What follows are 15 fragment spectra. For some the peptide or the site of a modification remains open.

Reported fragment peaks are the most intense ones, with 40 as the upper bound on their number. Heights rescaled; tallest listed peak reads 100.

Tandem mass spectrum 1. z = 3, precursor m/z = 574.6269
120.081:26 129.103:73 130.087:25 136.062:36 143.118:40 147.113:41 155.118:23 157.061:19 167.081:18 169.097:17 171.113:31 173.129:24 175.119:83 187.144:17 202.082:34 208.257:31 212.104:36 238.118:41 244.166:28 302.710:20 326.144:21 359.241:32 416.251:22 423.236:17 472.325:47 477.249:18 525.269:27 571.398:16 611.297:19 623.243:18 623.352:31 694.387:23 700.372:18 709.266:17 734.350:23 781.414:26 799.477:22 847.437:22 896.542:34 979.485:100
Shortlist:
* RQS(+79.97)TSSVPNNVIALR, less likely, 30%
* RQST(+79.97)SSVPNNVIALR, less likely, 20%
* RQSTS(+79.97)SVPNNVIALR, less likely, 20%
* RQSTSS(+79.97)VPNNVIALR, less likely, 20%
Ion assignments (top candidate): 175.119: y1 | 472.325: y4 | 896.542: y8 | 359.241: y3 | 799.477: y7 | 326.144: PNN internal | 709.266: b6-H2O | 571.398: y5

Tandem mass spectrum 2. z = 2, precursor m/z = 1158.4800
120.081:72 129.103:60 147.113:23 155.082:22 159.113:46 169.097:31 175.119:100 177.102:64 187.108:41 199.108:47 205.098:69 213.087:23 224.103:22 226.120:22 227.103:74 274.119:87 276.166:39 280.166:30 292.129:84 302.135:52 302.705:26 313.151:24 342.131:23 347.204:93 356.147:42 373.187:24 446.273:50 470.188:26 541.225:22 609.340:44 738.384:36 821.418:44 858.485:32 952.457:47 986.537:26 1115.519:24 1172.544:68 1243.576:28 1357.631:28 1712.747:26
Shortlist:
* GFSVDPEENAGYMT(+79.97)EYVATR, almost certain, 99%
Ion assignments: 175.119: y1 | 347.204: y3 | 274.119: b3-H2O | 292.129: b3 | 227.103: PE internal | 120.081: immonium F | 205.098: b2 | 1172.544: y10-H3PO4 | 177.102: a2 | 302.135: SVD internal | 446.273: y4 | 952.457: y8-H3PO4 | 199.108: PE-CO internal | 159.113: SV-CO internal | 821.418: y7-H3PO4 | 609.340: y5 | 356.147: PEE internal | 187.108: SV internal | 276.166: y2 | 738.384: y6 | 169.097: SV-H2O internal | 1243.576: y11-H3PO4 | 1357.631: y12-H3PO4 | 1712.747: y15-H3PO4 | 470.188: PEEN internal | 373.187: b4-H2O | 1115.519: y9-H3PO4 | 213.087: DP internal | 342.131: DPE internal | 541.225: PEENA internal

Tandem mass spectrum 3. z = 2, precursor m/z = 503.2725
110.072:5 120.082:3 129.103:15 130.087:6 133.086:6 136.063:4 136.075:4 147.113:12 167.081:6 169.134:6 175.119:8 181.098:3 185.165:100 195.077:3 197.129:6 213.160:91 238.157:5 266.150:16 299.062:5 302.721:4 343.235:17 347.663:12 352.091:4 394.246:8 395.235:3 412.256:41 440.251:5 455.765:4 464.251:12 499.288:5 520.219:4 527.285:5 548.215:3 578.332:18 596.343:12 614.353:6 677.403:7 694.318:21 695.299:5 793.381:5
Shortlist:
* VLVPSS(+79.97)PVK, highly likely, 85%
* VLVPS(+79.97)SPVK, less likely, 15%
Ion assignments (top candidate): 185.165: a2 | 213.160: b2 | 412.256: y4-H3PO4 | 694.318: y6 | 343.235: y3 | 129.103: y1-H2O | 347.663: y6++ | 596.343: y6-H3PO4 | 147.113: y1 | 130.087: y1-NH3 | 197.129: VP internal | 169.134: VP-CO internal | 499.288: y5-H3PO4 | 793.381: y7 | 352.091: PSS(+79.97) internal | 548.215: PSS(+79.97)PV internal

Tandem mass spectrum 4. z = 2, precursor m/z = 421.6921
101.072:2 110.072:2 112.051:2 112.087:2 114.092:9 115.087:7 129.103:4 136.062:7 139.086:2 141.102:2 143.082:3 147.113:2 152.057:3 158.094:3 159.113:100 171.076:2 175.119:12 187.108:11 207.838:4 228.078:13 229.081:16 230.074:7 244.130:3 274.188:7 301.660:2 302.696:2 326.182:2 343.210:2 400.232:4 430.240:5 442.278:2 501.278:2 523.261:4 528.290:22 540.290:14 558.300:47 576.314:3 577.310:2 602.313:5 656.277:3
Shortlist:
* SVGASS(+79.97)VR, more likely than not, 75%
* SVGAS(+79.97)SVR, less likely, 25%
Ion assignments (top candidate): 159.113: a2 | 558.300: y6-H3PO4 | 175.119: y1 | 187.108: b2 | 274.188: y2 | 430.240: y4-H3PO4 | 244.130: b3 | 656.277: y6 | 158.094: y1-NH3 | 501.278: y5-H3PO4 | 112.087: immonium R-NH3 | 343.210: y3-H3PO4

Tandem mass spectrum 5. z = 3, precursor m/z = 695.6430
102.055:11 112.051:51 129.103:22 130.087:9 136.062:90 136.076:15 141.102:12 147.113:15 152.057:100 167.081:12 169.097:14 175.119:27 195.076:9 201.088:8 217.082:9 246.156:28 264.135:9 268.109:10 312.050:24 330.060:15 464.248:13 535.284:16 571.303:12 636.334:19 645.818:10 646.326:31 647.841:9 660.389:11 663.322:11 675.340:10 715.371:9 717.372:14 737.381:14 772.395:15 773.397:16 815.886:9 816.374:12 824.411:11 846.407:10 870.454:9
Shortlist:
* RSYS(+79.97)GLAETDTSTTATSTR, about even, 55%
* RS(+79.97)YSGLAETDTSTTATSTR, about even, 40%
Ion assignments (top candidate): 646.326: b6-H3PO4 | 175.119: y1 | 636.334: y6 | 535.284: y5 | 136.076: immonium Y | 717.372: b7-H3PO4 | 737.381: y7 | 464.248: y4 | 102.055: immonium E | 824.411: y8 | 846.407: b8-H3PO4

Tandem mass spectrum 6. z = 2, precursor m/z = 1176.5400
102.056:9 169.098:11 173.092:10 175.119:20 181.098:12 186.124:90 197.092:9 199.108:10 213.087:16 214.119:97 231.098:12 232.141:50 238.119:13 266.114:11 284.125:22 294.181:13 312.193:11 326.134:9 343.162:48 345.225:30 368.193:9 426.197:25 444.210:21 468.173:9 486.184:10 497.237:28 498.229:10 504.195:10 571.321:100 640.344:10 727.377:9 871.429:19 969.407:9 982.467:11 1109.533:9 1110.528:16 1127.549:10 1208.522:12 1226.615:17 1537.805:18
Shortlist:
* NVETASDPTIVQQGSSS(+79.97)PELGR, highly likely, 95%
Ion assignments: 571.321: y5 | 214.119: b2 | 186.124: a2 | 232.141: y2 | 343.162: b3 | 345.225: y3 | 497.237: b5-H2O | 426.197: b4-H2O | 444.210: b4 | 175.119: y1 | 871.429: y9-H3PO4 | 1537.805: y15-H3PO4 | 1226.615: y12-H3PO4 | 213.087: DP internal | 1110.528: b11-NH3 | 294.181: PTI-H2O internal | 181.098: PT-H2O internal | 231.098: ET internal | 312.193: PTI internal | 173.092: TA internal | 199.108: PT internal | 640.344: y6-H3PO4 | 969.407: y9 | 197.092: b2-NH3 | 727.377: y7-H3PO4 | 102.056: immonium E | 326.134: b3-NH3

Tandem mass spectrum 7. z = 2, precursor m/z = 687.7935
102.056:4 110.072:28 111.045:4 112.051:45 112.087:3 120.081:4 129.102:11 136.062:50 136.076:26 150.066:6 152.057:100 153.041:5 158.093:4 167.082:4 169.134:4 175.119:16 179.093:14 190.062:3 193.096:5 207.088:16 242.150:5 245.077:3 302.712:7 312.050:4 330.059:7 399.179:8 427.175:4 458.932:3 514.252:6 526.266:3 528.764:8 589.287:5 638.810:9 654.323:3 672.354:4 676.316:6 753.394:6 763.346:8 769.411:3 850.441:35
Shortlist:
* GYS(+79.97)HPVQTYSR, almost certain, 99%
Ion assignments: 850.441: y7 | 110.072: immonium H | 136.076: immonium Y | 175.119: y1 | 638.810: parent-H3PO4++ | 528.764: y9-H3PO4++ | 753.394: y6 | 193.096: a2 | 427.175: b4-H3PO4 | 158.093: y1-NH3 | 654.323: y5 | 112.087: immonium R-NH3 | 526.266: y4

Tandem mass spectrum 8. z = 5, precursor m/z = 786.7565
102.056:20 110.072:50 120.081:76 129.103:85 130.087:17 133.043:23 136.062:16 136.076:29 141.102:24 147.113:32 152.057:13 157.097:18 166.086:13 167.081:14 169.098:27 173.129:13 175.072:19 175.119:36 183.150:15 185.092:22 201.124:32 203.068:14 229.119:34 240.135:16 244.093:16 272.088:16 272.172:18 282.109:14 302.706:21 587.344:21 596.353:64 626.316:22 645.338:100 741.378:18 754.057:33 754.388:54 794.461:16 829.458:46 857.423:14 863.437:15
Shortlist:
* DSSSDLDQPS(+79.97)PDSPSLGPSLLEKEEAKDDAHDNVVR, less likely, 20%
* DSSSDLDQPSPDS(+79.97)PSLGPSLLEKEEAKDDAHDNVVR, less likely, 15%
* DSSSDLDQPSPDSPS(+79.97)LGPSLLEKEEAKDDAHDNVVR, less likely, 5%
* DSSSDLDQPSPDSPSLGPS(+79.97)LLEKEEAKDDAHDNVVR, less likely, 5%
* another sequence or form, about even, 55%
Ion assignments (top candidate): 110.072: immonium H | 175.119: y1 | 102.056: immonium E | 175.072: a2 | 741.378: y20+++ | 272.088: b3-H2O | 203.068: b2

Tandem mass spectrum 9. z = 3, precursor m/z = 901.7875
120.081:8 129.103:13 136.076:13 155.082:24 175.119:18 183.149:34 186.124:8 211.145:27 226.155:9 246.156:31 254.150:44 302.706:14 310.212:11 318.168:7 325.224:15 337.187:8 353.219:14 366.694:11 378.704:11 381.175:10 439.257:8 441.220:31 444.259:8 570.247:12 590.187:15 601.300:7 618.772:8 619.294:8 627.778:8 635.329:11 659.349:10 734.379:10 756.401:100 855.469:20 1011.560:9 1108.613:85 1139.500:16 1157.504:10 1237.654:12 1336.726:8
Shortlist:
* ASRGS(+79.97)PPPPETPIVEPGVVPGGGIEAR, highly likely, 85%
* AS(+79.97)RGSPPPPETPIVEPGVVPGGGIEAR, less likely, 15%
Ion assignments (top candidate): 756.401: y8 | 1108.613: y12 | 254.150: PGV internal | 183.149: PI-CO internal | 441.220: b5-H3PO4 | 246.156: y2 | 211.145: PI internal | 155.082: PG internal | 855.469: y9 | 175.119: y1 | 1139.500: b11-H2O | 353.219: PGVV internal | 1237.654: y13 | 570.247: b11-H2O++ | 310.212: PIV internal | 378.704: y8++ | 366.694: b8-H3PO4++ | 635.329: b7-H3PO4 | 1157.504: b11 | 659.349: y7 | 1011.560: y11 | 627.778: b12++ | 439.257: PIVE internal | 618.772: b12-H2O++ | 1336.726: y14 | 318.168: b7-H3PO4++

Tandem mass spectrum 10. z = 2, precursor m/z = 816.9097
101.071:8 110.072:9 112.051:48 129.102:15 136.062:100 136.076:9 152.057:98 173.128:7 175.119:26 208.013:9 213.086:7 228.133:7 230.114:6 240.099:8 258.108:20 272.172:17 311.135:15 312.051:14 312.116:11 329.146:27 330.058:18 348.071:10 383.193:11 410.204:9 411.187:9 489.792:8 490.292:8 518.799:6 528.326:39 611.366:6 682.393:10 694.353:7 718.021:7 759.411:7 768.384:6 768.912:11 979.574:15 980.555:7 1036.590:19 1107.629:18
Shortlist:
* QEAVAGPSLAT(+79.97)PQKR, almost certain, 98%
Ion assignments: 528.326: y4 | 329.146: b3 | 175.119: y1 | 258.108: b2 | 1036.590: y10-H3PO4 | 1107.629: y11-H3PO4 | 311.135: b3-H2O | 979.574: y9-H3PO4 | 312.116: b3-NH3 | 682.393: y6-H3PO4 | 410.204: b4-H2O | 411.187: b4-NH3 | 101.071: a1 | 490.292: y9-H3PO4++ | 240.099: b2-H2O | 228.133: VAG internal | 230.114: a2 | 611.366: y5-H3PO4 | 518.799: y10-H3PO4++

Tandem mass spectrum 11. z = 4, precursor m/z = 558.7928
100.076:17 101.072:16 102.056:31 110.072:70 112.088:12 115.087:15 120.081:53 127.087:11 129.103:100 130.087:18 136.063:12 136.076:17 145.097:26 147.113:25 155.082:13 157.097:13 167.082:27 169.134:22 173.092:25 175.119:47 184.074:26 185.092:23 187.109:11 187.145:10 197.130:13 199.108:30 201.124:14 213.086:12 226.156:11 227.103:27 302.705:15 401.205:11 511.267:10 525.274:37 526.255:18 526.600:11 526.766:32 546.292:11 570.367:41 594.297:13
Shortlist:
* ATLDPEPSVSSVAKVT(+79.97)PPKTK, less likely, 20%
* ATLDPEPS(+79.97)VSSVAKVTPPKTK, less likely, 20%
* ATLDPEPSVS(+79.97)SVAKVTPPKTK, less likely, 10%
* ATLDPEPSVSS(+79.97)VAKVTPPKTK, less likely, 5%
* another sequence or form, about even, 45%
Ion assignments (top candidate): 129.103: y1-H2O | 570.367: y5 | 102.056: immonium E | 145.097: a2 | 173.092: b2 | 147.113: y1 | 130.087: y1-NH3 | 155.082: b2-H2O | 401.205: b4

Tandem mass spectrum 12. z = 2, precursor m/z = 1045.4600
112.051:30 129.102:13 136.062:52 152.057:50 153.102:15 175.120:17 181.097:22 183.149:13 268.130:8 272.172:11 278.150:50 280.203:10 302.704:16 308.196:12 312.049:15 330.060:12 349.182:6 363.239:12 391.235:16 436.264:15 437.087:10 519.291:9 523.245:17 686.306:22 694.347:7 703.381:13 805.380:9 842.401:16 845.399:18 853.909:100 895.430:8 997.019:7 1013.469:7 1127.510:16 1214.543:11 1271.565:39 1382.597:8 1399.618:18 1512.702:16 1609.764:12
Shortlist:
* TTT(+79.97)PPIQGSGGGNGVYSSSSR, highly likely, 85%
* T(+79.97)TTPPIQGSGGGNGVYSSSSR, less likely, 5%
Ion assignments (top candidate): 853.909: y18++ | 1271.565: y14 | 686.306: y6 | 845.399: y18-NH3++ | 1399.618: y15 | 175.120: y1 | 523.245: y5 | 1512.702: y16 | 842.401: y8 | 1127.510: y12 | 308.196: PPI internal | 1609.764: y17 | 1214.543: y13 | 805.380: y17++ | 1382.597: y15-NH3 | 895.430: y19-H3PO4++ | 1013.469: y10 | 349.182: y3

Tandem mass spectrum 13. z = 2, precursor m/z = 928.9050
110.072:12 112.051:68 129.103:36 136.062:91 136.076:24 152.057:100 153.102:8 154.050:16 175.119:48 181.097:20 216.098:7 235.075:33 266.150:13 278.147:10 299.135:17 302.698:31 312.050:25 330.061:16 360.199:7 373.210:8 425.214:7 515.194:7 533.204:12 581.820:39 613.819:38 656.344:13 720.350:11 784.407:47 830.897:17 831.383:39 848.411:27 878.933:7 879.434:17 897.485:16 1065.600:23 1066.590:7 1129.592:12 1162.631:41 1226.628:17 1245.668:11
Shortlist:
* SM(+15.99)TNT(+79.97)PPALGAGGM(+15.99)VNAR, about even, 60%
* SM(+15.99)T(+79.97)NTPPALGAGGM(+15.99)VNAR, less likely, 20%
* S(+79.97)M(+15.99)TNTPPALGAGGM(+15.99)VNAR, less likely, 10%
Ion assignments (top candidate): 175.119: y1 | 784.407: y9-CH4SO | 1162.631: y13-CH4SO | 831.383: y9-NH3 | 581.820: y13-CH4SO++ | 613.819: y13++ | 235.075: b2 | 848.411: y9 | 1226.628: y13 | 897.485: y10-CH4SO | 266.150: PPA internal | 656.344: y7-CH4SO | 533.204: b5-H3PO4 | 1129.592: y12 | 720.350: y7 | 360.199: y3

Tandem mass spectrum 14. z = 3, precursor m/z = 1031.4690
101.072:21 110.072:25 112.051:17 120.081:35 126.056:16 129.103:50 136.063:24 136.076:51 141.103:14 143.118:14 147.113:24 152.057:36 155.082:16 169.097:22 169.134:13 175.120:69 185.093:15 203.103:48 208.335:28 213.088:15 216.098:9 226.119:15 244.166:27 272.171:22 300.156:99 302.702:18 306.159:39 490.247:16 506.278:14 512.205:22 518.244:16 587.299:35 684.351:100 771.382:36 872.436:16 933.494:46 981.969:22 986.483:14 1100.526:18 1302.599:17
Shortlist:
* KKSISDLSEDSYAQS(+79.97)ATTNNTSPPPSMR, less likely, 20%
* KKSIS(+79.97)DLSEDSYAQSATTNNTSPPPSMR, less likely, 15%
* KKS(+79.97)ISDLSEDSYAQSATTNNTSPPPSMR, less likely, 10%
* KKSISDLS(+79.97)EDSYAQSATTNNTSPPPSMR, less likely, 10%
* another sequence or form, about even, 45%
Ion assignments (top candidate): 684.351: y6 | 175.120: y1 | 136.076: immonium Y | 129.103: b2++ | 306.159: y2 | 771.382: y7 | 587.299: y5 | 101.072: immonium Q | 1100.526: y10 | 1302.599: y12 | 872.436: y8 | 490.247: y4 | 986.483: y9

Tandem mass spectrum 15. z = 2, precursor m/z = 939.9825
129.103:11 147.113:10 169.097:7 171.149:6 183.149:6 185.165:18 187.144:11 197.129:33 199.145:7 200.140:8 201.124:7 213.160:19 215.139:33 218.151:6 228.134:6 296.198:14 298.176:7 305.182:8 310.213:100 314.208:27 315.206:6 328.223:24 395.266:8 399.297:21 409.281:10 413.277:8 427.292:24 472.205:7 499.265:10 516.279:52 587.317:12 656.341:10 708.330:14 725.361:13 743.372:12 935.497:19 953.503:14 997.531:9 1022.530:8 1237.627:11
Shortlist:
* LTLVVTNSPLSS(+79.97)APNSAK, more likely than not, 80%
* LTLVVTNSPLS(+79.97)SAPNSAK, less likely, 15%
Ion assignments (top candidate): 310.213: b3-H2O | 516.279: y5 | 215.139: b2 | 197.129: b2-H2O | 314.208: TLV internal | 328.223: b3 | 427.292: b4 | 399.297: a4 | 213.160: LV internal | 185.165: LV-CO internal | 953.503: y10-H3PO4 | 296.198: TLV-H2O internal | 743.372: y8-H3PO4 | 587.317: y6 | 129.103: y1-H2O | 187.144: a2 | 656.341: y7-H3PO4 | 147.113: y1 | 409.281: b4-H2O | 200.140: y2-H2O | 413.277: TLVV internal | 305.182: y3 | 201.124: y2-NH3 | 298.176: SPL internal | 199.145: VV internal | 169.097: AP internal | 218.151: y2 | 171.149: VV-CO internal

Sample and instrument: This one is from Neurospora crassa. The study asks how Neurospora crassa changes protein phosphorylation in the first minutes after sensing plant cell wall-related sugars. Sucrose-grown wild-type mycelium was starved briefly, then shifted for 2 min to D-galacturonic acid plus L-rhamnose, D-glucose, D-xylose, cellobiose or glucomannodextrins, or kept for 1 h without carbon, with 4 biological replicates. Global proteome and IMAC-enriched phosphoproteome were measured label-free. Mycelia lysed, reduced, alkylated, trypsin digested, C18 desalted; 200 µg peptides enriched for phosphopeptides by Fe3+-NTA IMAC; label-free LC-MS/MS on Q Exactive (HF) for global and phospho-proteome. Protease: trypsin.